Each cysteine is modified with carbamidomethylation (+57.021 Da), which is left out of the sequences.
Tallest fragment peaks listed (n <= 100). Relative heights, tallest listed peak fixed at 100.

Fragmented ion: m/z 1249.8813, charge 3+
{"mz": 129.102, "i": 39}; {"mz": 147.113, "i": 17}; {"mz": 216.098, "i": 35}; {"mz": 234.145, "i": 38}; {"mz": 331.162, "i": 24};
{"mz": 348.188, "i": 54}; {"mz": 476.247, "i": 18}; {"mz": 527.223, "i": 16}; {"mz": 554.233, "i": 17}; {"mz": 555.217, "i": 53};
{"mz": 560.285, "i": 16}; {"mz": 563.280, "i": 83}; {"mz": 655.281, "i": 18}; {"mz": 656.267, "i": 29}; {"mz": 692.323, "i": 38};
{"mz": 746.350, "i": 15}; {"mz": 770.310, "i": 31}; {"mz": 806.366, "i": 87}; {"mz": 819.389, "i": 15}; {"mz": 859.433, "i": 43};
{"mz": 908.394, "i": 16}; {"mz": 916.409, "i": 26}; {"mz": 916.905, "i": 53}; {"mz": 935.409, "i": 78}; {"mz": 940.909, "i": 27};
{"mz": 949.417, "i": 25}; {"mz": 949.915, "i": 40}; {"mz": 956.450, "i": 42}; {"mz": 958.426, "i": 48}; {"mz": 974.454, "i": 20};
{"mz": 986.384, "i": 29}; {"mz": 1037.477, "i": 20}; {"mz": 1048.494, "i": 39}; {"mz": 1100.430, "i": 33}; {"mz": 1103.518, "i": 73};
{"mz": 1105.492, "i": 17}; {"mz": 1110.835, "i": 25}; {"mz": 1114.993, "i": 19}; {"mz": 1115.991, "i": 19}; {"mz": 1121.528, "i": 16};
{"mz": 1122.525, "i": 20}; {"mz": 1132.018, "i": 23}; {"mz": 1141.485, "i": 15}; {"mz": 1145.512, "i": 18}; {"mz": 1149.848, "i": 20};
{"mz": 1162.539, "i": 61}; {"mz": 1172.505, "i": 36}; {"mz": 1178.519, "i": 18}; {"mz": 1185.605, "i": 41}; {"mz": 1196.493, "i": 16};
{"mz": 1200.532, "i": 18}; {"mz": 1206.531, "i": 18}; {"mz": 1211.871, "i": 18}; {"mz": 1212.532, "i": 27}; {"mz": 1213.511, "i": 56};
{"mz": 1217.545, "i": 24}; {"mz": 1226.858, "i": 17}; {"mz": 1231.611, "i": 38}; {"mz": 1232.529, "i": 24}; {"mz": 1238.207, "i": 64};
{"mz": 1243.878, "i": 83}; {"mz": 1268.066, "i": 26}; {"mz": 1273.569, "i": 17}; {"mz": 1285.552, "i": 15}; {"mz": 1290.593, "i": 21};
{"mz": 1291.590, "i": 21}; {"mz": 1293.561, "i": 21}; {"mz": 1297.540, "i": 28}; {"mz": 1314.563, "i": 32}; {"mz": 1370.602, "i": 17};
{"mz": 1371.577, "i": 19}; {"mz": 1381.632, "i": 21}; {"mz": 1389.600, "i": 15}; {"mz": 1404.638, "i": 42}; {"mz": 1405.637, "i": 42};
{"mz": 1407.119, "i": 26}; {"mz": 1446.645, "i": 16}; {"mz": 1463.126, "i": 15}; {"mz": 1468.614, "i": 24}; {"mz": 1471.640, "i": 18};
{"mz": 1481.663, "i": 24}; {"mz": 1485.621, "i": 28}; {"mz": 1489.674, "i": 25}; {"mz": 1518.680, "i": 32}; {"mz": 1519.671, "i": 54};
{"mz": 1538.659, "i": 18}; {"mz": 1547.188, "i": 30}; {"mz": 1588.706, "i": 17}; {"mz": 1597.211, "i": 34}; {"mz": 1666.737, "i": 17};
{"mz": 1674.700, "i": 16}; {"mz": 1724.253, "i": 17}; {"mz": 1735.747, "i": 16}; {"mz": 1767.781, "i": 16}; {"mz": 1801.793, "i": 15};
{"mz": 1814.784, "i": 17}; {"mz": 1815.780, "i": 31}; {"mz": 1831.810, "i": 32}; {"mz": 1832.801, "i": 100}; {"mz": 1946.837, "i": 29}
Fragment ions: 129.102 y(1)-18, 147.113 y(1), 216.098 b(2), 234.145 y(2), 331.162 y(3)-17, 348.188 y(3), 476.247 y(4), 527.223 a(5), 555.217 b(5), 563.280 y(5), 656.267 b(6), 692.323 y(6), 770.310 b(7), 806.366 y(7), 908.394 y(16)-17^2+, 916.905 y(16)^2+, 935.409 y(8), 949.417 b(18)-18^2+, 949.915 b(18)-17^2+, 958.426 b(18)^2+, 986.384 b(9), 1048.494 y(9), 1100.430 b(10), 1114.993 b(21)^2+, 1132.018 y(20)^2+, 1145.512 y(10)-17, 1162.539 y(10), 1172.505 b(22)^2+, 1196.493 b(11)-17, 1211.871 y(33)^3+, 1213.511 b(11), 1217.545 y(22)^2+, 1243.878 prec-18^3+, 1268.066 y(23)^2+, 1273.569 y(11)-17, 1290.593 y(11), 1291.590 y(11) 13C, 1293.561 b(24)^2+, 1297.540 b(12)-17, 1314.563 b(12), 1371.577 b(13), 1381.632 y(25)^2+, 1404.638 y(12), 1405.637 y(12) 13C, 1407.119 b(26)^2+, 1463.126 b(27)-17^2+, 1468.614 b(14)-17, 1471.640 b(27)^2+, 1485.621 b(14), 1489.674 y(27)^2+, 1519.671 y(13), 1588.706 y(29)-17^2+, 1597.211 y(29)^2+, 1735.747 y(15), 1801.793 b(17), 1814.784 y(16)-18, 1815.780 y(16)-17, 1832.801 y(16), 1946.837 y(17)
Top candidate: NTSN(deam)HTNSENLTGNSTKNPSEN(deam)NQNLENESQNSK
Confidence: 50%
Lower-ranked matches: NTSNHTN(deam)SENLTGNSTKNPSEN(deam)NQNLENESQNSK, probability 40%
Neutral mass: 3746.622 Da

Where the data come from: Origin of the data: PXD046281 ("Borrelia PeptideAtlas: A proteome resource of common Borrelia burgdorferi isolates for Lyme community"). The biological source of the sample is Borreliella burgdorferi. Experimental condition: run type: fraction series; strain: B31-5A4; extract: total proteome, high pH reversed-phase fractionation; fraction: fraction 6.